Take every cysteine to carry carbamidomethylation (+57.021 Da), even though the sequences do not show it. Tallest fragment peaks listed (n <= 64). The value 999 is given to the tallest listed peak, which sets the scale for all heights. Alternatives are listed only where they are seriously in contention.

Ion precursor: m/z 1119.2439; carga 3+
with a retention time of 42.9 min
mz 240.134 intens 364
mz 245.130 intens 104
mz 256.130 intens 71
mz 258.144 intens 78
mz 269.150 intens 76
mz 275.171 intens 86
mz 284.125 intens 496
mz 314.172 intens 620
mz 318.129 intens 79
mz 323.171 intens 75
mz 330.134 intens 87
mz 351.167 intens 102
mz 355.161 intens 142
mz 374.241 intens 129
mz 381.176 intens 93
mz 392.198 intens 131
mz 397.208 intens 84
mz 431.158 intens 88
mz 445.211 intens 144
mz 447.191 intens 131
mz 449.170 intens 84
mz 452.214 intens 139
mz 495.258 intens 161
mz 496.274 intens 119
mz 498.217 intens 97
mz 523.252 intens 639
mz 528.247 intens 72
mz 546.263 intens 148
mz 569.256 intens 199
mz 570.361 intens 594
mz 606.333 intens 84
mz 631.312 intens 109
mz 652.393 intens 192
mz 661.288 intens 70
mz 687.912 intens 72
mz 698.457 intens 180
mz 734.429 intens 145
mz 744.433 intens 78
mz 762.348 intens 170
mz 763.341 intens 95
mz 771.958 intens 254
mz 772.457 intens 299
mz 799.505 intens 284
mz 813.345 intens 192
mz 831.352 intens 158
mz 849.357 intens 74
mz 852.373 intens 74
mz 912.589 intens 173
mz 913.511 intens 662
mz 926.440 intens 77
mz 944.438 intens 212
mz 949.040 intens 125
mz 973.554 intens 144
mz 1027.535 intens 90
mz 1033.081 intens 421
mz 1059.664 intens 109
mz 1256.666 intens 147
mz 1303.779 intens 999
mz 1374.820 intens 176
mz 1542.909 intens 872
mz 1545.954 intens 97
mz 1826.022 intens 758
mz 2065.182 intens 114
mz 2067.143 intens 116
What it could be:
- DVVMTDTSIAEEPAAPGEPAAPFFITKPVVQK, 0.99
PTMs: none
Formula: C152H239N35O48S
Calculated monoisotopic mass: 3354.7057 Da
Share of listed intensity explained: 79%
Fragment annotation:
* 240.13 = internal PAA
* 245.13 = internal PF
* 258.14 = y2-17
* 275.17 = y2
* 284.13 = internal PGE
* 314.17 = b3
* 318.13 = internal TDT
* 355.16 = internal APGE
* 374.24 = y3
* 381.18 = internal PGEP
* 392.20 = internal PFF
* 445.21 = b4
* 447.19 = internal VMTD
* 449.17 = internal MTDT
* 452.21 = internal PGEPA
* 523.25 = internal PAAPGE
* 528.25 = b5-18
* 546.26 = b5
* 570.36 = y5
* 606.33 = internal PFFIT
* 652.39 = y11^2
* 661.29 = b6
* 687.91 = y12^2
* 698.46 = y6
* 734.43 = internal PFFITK
* 771.96 = y14^2
* 772.46 = y14^2 iso1
* 799.51 = y7
* 831.35 = b8-18
* 912.59 = y8
* 913.51 = y17^2
* 944.44 = b9-18
* 949.04 = y18^2
* 1033.08 = y20^2
* 1059.66 = y9
* 1303.78 = y11
* 1374.82 = y12
* 1542.91 = y14
* 1826.02 = y17

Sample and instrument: The sample material stems from Sus scrofa domesticus. The proteins were cleaved with trypsin. How were the spectra acquired? On Q Exactive HF, using HCD.